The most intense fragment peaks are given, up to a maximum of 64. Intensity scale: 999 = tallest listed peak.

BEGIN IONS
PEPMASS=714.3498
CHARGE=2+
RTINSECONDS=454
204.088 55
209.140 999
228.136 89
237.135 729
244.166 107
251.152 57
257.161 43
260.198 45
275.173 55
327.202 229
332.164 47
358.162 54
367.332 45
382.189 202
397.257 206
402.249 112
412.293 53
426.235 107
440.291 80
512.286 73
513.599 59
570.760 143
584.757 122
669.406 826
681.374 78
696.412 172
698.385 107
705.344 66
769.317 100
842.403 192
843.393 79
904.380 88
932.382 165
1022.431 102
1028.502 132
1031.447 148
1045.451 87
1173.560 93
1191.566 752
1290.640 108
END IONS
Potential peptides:
#1 HVYSVSGGEDHIK (confidence 0.99)
Modified residues: none
Formula: C62H94N18O21
Calculated mass: 1426.6841 Da
Precursor mass error: +0.7 ppm
Intensity explained: 56%
Backbone bonds with an ion: 7 of 12
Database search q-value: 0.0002
Protein: Cathepsin B (LOC113510551, A0A6J1WHG0)
Position in protein: 232-244
Organism: Galleria mellonella
Measured neutral mass: 1426.685 Da
Residues whose order the peaks leave open: S4-V5, S6-E9, I12-K13
Assigned peaks:
y2 260.198
y3 397.257
y4 512.286
y8 842.403
y10 1028.502
y11 1191.566
y12 1290.640
b2 237.135
b10 1031.447
b11++ 584.757
y11-H2O 1173.560
b3-H2O 382.189
a2 209.140
p-H2O++ 705.344
int. HI 251.152

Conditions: Taxonomy: Galleria mellonella. The study asks whether wax worm (Galleria mellonella larva) saliva and its enzymes oxidize and depolymerize polyethylene. Saliva proteins were profiled by shotgun proteomics, and fractions from size exclusion and ion exchange chromatography were analysed to narrow down candidate oxidases. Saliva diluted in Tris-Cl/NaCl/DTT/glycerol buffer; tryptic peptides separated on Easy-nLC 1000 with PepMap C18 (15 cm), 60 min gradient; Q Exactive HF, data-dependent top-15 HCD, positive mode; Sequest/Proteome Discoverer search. Conditions of this sample: material: saliva; time: larva; medium: beeswax. Protease used: trypsin. Acquisition instrument: Q Exactive HF.